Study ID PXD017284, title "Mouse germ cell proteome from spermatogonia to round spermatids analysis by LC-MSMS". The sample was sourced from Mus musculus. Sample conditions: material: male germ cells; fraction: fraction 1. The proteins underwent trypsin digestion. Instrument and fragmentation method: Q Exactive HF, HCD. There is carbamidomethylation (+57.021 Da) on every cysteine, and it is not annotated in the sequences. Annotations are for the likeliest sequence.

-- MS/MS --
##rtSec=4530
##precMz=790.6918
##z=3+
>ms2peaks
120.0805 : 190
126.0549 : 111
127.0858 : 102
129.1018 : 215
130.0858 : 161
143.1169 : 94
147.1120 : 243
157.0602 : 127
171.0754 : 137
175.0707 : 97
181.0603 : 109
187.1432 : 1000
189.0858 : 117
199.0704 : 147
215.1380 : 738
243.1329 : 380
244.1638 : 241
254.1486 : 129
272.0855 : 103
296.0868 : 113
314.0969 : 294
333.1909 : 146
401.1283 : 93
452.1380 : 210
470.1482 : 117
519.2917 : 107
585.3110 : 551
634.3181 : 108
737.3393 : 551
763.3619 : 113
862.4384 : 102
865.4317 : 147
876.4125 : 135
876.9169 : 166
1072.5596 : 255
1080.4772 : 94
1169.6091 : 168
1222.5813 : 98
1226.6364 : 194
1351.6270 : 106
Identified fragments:
147.1120: y1
333.1909: y2
737.3393: y5
865.4317: y6
1222.5813: y9
1351.6270: y10
876.4125: y14++
129.1018: y1-H2O
130.0858: y1-NH3
199.0704: b2-H2O
314.0969: b3-H2O
401.1283: b4-H2O
189.0858: a2
120.0805: imm. F
876.9169: y14++ isotope
Top hit: ESDSSLGTLEEDELKPCFWK
Estimated confidence: strong
Monoisotopic mass: 2369.0733 Da | Mass error: -8.3 ppm | Share of listed intensity explained: 34% | Bond coverage: 7 of 19 | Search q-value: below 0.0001 | Order not fixed by the main ion series: E1-L6, G7-E10, D12-L14, P16-F18